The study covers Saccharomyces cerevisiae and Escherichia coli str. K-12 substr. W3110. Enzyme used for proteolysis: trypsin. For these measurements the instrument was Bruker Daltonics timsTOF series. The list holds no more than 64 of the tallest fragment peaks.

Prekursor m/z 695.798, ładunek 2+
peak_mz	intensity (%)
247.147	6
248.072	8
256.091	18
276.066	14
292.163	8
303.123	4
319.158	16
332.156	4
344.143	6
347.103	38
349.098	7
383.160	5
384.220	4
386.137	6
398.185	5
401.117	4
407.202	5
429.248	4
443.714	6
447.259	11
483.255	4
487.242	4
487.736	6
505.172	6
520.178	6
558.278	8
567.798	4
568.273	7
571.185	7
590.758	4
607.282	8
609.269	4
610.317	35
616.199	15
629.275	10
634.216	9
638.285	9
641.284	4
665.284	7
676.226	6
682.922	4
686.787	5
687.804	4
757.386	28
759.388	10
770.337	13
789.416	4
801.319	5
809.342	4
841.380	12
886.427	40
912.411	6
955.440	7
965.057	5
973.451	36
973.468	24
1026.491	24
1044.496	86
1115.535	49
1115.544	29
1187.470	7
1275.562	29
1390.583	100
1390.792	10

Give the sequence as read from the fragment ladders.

For the precursor at m/z 695.798 in charge state 2+, the neutral mass is 1389.581 Da.

y ladder as read from the C-terminus, with water plus a proton (19.018) as the base:
y? 319.158: +300.140 = maybe H + Y, or N + W; order not shown
y? 447.259: +128.101 = K
y? 610.317: +163.058 = Y
y? 757.386: +147.069 = F
y? 886.427: +129.041 = E
y? 973.468: +87.041 = S
y? 1044.496: +71.028 = A
y? 1115.535: +71.039 = A
y? 1275.562: +160.027 = C(+57.02)
Remaining mass between the last y ion and MH+: 115.03 = D

For the b series, read from the N-terminus and start from a proton (1.007):
b2 276.066: +275.059 = maybe C(+57.02) + D; order not shown
b3 347.103: +71.037 = A
b5 505.172: +158.069 = maybe A + S, or G + T; order not shown
b6 634.216: +129.044 = E
b? 1187.470: +553.254 = a gap that this step does not resolve
From the final b ion to the full peptide (MH+, water subtracted): 185.11 = maybe G + K; order not shown

Between the cleavages of b 1187.470 and y 319.158, by the precursor mass: 115.03 = D

Reading, N- to C-terminus: DC[+57.0215]AASEFYKD<185.11> (unresolved stretches are given as masses).

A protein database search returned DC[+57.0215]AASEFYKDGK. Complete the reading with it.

- GK: calculated 185.116, observed 185.11
Its calculated mass is 1389.587 Da, and the precursor gives 1389.581.

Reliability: near certain
Annotated peaks:
| m/z | ion |
|---|---|
| 1044.50 | y(9) |
| 1115.54 | y(10) |
| 886.43 | y(7) |
| 347.10 | b(3) |
| 610.32 | y(5) |
| 1275.56 | y(11) |
| 757.39 | y(6) |
| 1026.49 | y(9)-H2O |
| 973.47 | y(8) |
| 319.16 | y(3) |
| 616.20 | b(6)-H2O |
| 276.07 | b(2) |
| 447.26 | y(4) |
| 629.28 | y(11)-H2O 2+ |
| 634.22 | b(6) |
| 638.29 | y(11) 2+ |
| 558.28 | y(10) 2+ |
| 248.07 | a(2) |
| 292.16 | int YK |
| 955.44 | y(8)-H2O |
| 568.27 | int EFYK |
| 1187.47 | b(10) |
| 505.17 | b(5) |
| 443.71 | y(7) 2+ |
| 686.79 | precursor-H2O 2+ |
| 487.24 | y(8) 2+ |
| 429.25 | y(4)-H2O |